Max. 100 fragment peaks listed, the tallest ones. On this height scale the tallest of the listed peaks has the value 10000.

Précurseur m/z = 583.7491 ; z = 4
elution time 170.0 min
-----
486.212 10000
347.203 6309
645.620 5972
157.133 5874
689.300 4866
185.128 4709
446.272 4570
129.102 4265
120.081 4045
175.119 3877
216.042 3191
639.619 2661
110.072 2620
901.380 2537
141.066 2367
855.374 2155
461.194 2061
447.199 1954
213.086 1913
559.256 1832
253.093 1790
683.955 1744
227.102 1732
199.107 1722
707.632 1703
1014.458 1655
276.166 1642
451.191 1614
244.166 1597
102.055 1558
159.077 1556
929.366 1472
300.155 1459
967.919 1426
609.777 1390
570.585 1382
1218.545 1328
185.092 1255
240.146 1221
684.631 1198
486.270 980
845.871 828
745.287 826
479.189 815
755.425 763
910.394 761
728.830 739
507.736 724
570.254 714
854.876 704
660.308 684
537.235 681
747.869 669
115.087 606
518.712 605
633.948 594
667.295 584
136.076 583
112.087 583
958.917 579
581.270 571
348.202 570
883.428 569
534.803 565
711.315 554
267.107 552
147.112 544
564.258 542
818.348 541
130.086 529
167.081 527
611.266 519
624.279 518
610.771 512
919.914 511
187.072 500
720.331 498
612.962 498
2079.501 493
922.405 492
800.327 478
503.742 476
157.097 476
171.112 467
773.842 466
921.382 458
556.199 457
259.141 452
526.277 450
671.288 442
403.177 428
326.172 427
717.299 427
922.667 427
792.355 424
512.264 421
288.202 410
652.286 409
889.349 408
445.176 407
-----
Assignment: IADPEHDHTGFLT(+79.97)EY(+79.97)VATR (high, 99%)
Calculated mass: 2330.9610 Da; Matched intensity: 56%; Cleavages seen: 10 of 18; Taxon: Homo sapiens; Order taken from the database: I1-A2, P4-G10, L12-T13
Assignments: 102.055 (immonium E); 110.072 (immonium H); 112.087 (immonium R-NH3); 120.081 (immonium F); 136.076 (immonium Y); 141.066 (internal TG-H2O); 157.133 (a2); 159.077 (internal TG); 171.112 (internal VA); 175.119 (y1); 185.092 (internal DP-CO); 185.128 (b2); 187.072 (internal AD); 199.107 (internal PE-CO); 213.086 (internal DP); 216.042 (immonium Y(ph)); 227.102 (internal PE); 253.093 (internal HD); 259.141 (y2-NH3); 267.107 (internal EH); 276.166 (y2); 300.155 (b3); 347.203 (y3); 446.272 (y4); 451.191 (y7-H3PO4++); 479.189 (internal DPEH); 507.736 (y8-H3PO4++); 537.235 (b10++); 559.256 (precursor-H3PO4++++); 581.270 (y9-H3PO4++); 609.777 (y10-H3PO4++); 610.771 (b11++); 660.308 (y11-H3PO4++); 671.288 (y5-H2O); 689.300 (y5); 717.299 (internal PEHDHT); 728.830 (y12-H3PO4++); 800.327 (y6-H2O); 818.348 (y6); 854.876 (y14-H3PO4++); 901.380 (y7-H3PO4); 967.919 (y16-H3PO4++); 1014.458 (y8-H3PO4); 1218.545 (y10-H3PO4)

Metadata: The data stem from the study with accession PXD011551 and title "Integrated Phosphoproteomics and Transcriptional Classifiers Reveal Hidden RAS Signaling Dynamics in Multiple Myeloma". organism=Homo sapiens. The sample: health: multiple myeloma; strain: MM.1S; extract: phosphopeptide enrichment (Fe3+-IMAC). The peptides come from proteins digested with trypsin. Acquisition details: instrument Q Exactive Plus, fragmentation HCD.